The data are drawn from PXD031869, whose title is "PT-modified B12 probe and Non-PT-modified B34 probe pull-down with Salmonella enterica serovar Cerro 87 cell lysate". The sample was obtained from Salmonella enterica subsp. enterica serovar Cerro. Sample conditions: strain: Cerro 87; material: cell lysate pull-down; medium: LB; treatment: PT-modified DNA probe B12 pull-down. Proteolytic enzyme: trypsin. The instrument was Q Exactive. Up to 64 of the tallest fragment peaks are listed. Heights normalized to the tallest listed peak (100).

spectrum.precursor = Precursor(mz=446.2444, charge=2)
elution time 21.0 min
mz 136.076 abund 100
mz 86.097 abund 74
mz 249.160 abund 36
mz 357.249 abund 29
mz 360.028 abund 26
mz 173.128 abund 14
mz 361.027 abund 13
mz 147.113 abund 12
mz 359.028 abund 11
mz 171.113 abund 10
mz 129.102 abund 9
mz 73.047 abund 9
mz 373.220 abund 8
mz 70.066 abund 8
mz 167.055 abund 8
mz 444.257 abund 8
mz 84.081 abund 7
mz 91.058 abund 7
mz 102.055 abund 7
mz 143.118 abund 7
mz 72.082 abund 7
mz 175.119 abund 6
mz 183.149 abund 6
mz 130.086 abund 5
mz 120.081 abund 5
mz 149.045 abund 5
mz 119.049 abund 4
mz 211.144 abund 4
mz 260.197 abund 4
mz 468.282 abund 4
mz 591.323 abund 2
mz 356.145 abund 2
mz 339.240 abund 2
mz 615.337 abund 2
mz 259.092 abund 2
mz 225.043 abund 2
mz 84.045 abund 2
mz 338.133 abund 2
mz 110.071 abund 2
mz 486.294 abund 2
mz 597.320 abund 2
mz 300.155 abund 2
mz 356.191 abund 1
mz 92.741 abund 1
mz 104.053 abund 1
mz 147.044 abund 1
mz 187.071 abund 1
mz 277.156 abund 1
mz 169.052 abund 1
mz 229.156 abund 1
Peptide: YIEEPLK (prob. 0.99)
Precursor error: -0.8 ppm; Cleavages seen: 5 of 6; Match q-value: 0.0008; Measured neutral mass: 890.474 Da; Order not fixed by the main ion series: Y1-I2
Ions assigned: Imm-P at 70.066; Imm-E-H2O at 84.045; Imm-K-NH3 at 84.081; Imm-L/I at 86.097; Imm-E at 102.055; y1-H2O at 129.102; y1-NH3 at 130.086; Imm-Y at 136.076; y1 at 147.113; int. PL-CO at 183.149; int. PL at 211.144; a2 at 249.160; int. EE at 259.092; y2 at 260.197; b2 at 277.156; int. EEP-H2O at 338.133; y3-H2O at 339.240; int. EEP at 356.145; y3 at 357.249; y4-H2O at 468.282; y4 at 486.294; y5-H2O at 597.320; y5 at 615.337